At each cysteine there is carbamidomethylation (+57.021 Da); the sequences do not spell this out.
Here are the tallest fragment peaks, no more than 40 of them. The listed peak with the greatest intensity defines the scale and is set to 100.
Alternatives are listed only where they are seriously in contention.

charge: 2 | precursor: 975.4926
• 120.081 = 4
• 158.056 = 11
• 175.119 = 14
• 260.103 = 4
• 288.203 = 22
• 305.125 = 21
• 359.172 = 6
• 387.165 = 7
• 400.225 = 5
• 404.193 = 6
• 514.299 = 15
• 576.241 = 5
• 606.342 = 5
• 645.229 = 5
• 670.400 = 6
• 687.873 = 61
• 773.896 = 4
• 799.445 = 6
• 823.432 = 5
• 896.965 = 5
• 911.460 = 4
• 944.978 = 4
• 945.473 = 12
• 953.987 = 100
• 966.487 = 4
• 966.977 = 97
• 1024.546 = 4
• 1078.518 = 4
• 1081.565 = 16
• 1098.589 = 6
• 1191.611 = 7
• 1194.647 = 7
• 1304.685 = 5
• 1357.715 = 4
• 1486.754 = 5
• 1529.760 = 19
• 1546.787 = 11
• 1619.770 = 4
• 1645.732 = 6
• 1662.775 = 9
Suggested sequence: [+43.0058]-NFVGDYLGLEERPELR
Conf.: 0.99
Theoretical neutral mass: 1948.9643 Da
Error: +3.3 ppm
Bond coverage: 11 of 15
Protein match: Unconventional myosin-If (MYO1F, O00160)
Observed mass: 1948.971 Da
Fragment assignments: 120.08 -> Imm-F, 158.06 -> b1, 175.12 -> y1, 288.20 -> y2, 305.13 -> b2, 387.17 -> b3-NH3, 404.19 -> b3, 514.30 -> y4, 576.24 -> b5, 606.34 -> y10++, 670.40 -> y5, 687.87 -> y11++, 773.90 -> y13++, 799.45 -> y6, 823.43 -> y14++, 896.97 -> y15++, 911.46 -> y7-NH3, 966.49 -> parent-H2O++, 966.98 -> parent-NH3++, 1024.55 -> y8-NH3, 1081.57 -> y9-NH3, 1098.59 -> y9, 1194.65 -> y10-NH3, 1357.72 -> y11-NH3, 1529.76 -> y13-NH3, 1546.79 -> y13, 1662.78 -> b14

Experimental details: The sample originates from Homo sapiens. Experimental condition: clinical group: histologically normal; time: adult; material: natural killer cells; extract: basic reversed-phase peptide fractionation; method: basic reversed-phase fractionation, LTQ Orbitrap Elite; fraction: 03. Proteolysis: trypsin. The experiment used HCD for fragmentation.